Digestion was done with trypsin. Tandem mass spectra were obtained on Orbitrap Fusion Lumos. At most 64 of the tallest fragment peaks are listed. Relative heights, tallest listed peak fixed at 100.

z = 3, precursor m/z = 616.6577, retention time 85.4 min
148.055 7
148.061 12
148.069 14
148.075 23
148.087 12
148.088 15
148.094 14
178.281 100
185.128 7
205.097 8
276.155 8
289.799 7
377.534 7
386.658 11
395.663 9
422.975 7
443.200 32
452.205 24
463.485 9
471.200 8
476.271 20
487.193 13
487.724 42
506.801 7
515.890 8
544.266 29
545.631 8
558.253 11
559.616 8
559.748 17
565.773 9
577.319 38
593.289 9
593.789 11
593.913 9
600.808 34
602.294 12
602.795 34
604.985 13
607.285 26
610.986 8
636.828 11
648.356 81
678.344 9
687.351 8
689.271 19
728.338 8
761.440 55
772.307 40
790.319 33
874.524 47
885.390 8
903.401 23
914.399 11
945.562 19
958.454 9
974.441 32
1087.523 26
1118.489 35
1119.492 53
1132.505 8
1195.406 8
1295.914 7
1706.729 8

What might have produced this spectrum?
1) HADYMATLALIATSIEK - 99%

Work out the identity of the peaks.
276.155 y2, 476.271 y4, 577.319 y5, 648.356 y6, 761.440 y7, 874.524 y8, 945.562 y9, 487.193 b4, 689.271 b6, 790.319 b7, 395.663 b7^2, 903.401 b8, 452.205 b8^2, 974.441 b9, 487.724 b9^2, 1087.523 b10, 544.266 b10^2, 600.808 b11^2, 772.307 b7-H2O, 386.658 b7-H2O^2, 885.390 b8-H2O, 443.200 b8-H2O^2, 610.986 p-NH3^3, 185.128 int LA

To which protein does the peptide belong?
Adenylosuccinate lyase (purB, P12047), residues 219 to 235.